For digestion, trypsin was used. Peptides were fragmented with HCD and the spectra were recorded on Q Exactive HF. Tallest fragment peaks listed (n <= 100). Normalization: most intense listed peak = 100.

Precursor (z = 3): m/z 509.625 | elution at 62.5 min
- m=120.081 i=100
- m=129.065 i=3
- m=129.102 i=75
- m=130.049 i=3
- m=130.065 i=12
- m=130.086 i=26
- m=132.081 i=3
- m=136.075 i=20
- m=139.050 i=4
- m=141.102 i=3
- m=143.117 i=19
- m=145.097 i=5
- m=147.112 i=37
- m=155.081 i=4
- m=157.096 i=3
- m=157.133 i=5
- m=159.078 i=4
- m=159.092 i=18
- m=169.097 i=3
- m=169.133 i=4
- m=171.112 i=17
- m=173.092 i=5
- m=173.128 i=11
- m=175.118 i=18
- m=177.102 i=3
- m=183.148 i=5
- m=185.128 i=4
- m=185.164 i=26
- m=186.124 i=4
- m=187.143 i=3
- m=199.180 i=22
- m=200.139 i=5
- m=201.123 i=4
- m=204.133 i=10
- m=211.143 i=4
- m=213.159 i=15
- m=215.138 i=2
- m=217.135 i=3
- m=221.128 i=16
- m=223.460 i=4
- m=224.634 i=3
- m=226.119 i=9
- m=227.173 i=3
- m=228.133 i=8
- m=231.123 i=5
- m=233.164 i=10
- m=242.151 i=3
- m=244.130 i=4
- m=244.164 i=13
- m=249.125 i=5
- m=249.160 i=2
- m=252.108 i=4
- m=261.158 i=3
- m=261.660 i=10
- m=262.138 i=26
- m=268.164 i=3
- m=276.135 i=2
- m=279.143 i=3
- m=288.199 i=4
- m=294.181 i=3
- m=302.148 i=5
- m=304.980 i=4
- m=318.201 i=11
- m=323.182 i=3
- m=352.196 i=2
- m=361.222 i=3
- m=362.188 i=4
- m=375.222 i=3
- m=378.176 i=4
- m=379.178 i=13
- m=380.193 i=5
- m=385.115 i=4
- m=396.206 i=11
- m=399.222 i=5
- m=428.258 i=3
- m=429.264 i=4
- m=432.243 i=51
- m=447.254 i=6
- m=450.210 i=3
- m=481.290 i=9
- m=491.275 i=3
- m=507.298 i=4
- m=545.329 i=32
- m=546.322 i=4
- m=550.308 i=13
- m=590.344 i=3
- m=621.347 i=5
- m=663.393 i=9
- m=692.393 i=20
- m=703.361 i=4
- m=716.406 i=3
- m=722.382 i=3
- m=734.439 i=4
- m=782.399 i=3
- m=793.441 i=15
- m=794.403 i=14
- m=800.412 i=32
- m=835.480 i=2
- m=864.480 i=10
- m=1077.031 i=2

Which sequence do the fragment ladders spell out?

The precursor m/z of 509.625 at charge 3+ translates to a neutral mass of 1525.853 Da.

With water plus a proton (19.018) as the starting point, the y ladder from the C-terminus reads:
y1 147.112: +128.094 = K
y2 262.138: +115.026 = D
y3 375.222: +113.084 = L/I
y4 432.243: +57.021 = G
y5 545.329: +113.086 = L/I
y6 692.393: +147.064 = F
y7 793.441: +101.048 = T
y8 864.480: +71.039 = A
The last y ion falls 662.38 short of MH+, which corresponds to residues left unassigned

b ladder, starting at 1.007 for a proton, read from the N-terminus:
b(n) 550.308: +549.301 = residues left unassigned
b(n) 663.393: +113.085 = L/I
b(n) 835.480: +172.087 = perhaps A + T (order unknown)

Reading, N- to C-terminus: [gap 549.301]LATFLGLDK (unresolved stretches are given as masses). Read L as L or I.

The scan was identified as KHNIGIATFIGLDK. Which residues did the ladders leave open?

KHNIG accounts for the 549.301 gap (calc. 549.302).
Total: 1525.862 Da calculated, 1525.853 Da from the precursor.

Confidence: 99%
Fragment matches: 120.08 is imm. F, 129.10 is y1-H2O, 432.24 is y4, 147.11 is y1, 545.33 is y5, 262.14 is y2, 130.09 is y1-NH3, 692.39 is y6, 793.44 is y7, 550.31 is b5, 864.48 is y8, 663.39 is b6, 399.22 is int. IGLD, 244.13 is y2-H2O, 362.19 is b3-H2O, 375.22 is y3, 242.15 is int. GIA, 835.48 is b8